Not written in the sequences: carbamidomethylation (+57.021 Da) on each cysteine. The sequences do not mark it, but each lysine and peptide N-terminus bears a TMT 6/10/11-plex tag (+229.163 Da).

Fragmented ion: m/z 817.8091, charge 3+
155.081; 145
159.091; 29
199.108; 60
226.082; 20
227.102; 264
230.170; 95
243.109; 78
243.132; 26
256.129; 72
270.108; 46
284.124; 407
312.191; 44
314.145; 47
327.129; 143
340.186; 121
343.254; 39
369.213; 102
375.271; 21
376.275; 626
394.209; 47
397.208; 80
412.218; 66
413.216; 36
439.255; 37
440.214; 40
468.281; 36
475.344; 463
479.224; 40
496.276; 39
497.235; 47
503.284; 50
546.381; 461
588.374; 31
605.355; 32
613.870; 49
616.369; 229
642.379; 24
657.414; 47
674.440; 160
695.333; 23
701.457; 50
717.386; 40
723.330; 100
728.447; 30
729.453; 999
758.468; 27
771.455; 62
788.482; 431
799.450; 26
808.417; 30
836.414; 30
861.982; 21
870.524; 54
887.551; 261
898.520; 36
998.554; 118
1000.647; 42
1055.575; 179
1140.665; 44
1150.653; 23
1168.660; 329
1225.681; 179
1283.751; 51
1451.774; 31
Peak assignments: y1 = 376.28; y2 = 475.34; y3 = 546.38; y4 = 674.44; y5 = 788.48; y6 = 887.55; y9++ = 613.87; y10 = 1283.75; y10++ = 642.38; y15++ = 861.98; b1 = 343.25; b2 = 503.28; b3 = 616.37; b4 = 729.45; b7 = 998.55; b8 = 1055.58; b9 = 1168.66; b10 = 1225.68; b12 = 1451.77; y4-NH3 = 657.41; y5-NH3 = 771.46; y6-NH3 = 870.52; y9-NH3++ = 605.36; b9-H2O = 1150.65; a3 = 588.37; a4 = 701.46; a9 = 1140.67; internal-PG = 155.08; internal-PE-CO = 199.11; internal-PE = 227.10; internal-NQ = 243.11; internal-EI = 243.13; internal-PGD = 270.11; internal-GPE = 284.12; internal-NQA = 314.15; internal-PGDG = 327.13; internal-PEI = 340.19; internal-IGPE = 397.21; internal-VNQA = 413.22; internal-PEIV = 439.26; internal-PGDGI = 440.21; internal-PGDGIG = 497.24; intact tag = 230.17
Peptide candidates:
1. LCLIPGDGIGPEIVNQAVK - 0.99
Mods: only the fixed ones | Chemical formula: C104[13C]8H189N25[15N]2O31S | Calculated monoisotopic mass: 2450.3973 Da | Intensity explained: 88% | Species: Oceanidesulfovibrio marinus | Residues the ladder does not order: P5-D7, P11-E12

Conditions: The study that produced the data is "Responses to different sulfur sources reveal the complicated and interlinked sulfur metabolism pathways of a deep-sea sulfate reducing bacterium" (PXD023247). Sample source (organism): Oceanidesulfovibrio marinus. Sample details: run type: fraction series; strain: CS1; material: cells. Digestion: trypsin. Fragmentation: HCD; instrument: Q Exactive Plus.